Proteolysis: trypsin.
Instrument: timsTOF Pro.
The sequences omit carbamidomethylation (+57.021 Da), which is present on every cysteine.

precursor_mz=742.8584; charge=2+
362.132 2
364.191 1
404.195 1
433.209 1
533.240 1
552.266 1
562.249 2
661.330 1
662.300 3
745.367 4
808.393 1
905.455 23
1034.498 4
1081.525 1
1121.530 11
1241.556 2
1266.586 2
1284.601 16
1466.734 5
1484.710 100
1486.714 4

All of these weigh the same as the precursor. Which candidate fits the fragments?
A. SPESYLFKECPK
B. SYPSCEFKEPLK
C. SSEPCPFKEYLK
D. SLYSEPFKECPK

Answer: D (SLYSEPFKECPK). Matches (b and y ions) = 6 for A, 0 for B, 0 for C and 11 for D.

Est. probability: 99%
Interpreted peaks: 404.195 (y3+ +CPK); 533.240 (y4+ +E); 661.330 (y5+ +K); 808.393 (y6+ +F); 905.455 (y7+ +P); 1034.498 (y8+ +E); 1121.530 (y9+ +S); 1284.601 (y10+ +Y); 364.191 (b3+ +SLY); 1081.525 (b9+); 1241.556 (b10+ +C); 552.266 (y9-H2O++); 1266.586 (y10-H2O+); 433.209 (b4-H2O+); 562.249 (b5-H2O+); 1484.710 (p+); 662.300 (int(PFKEC))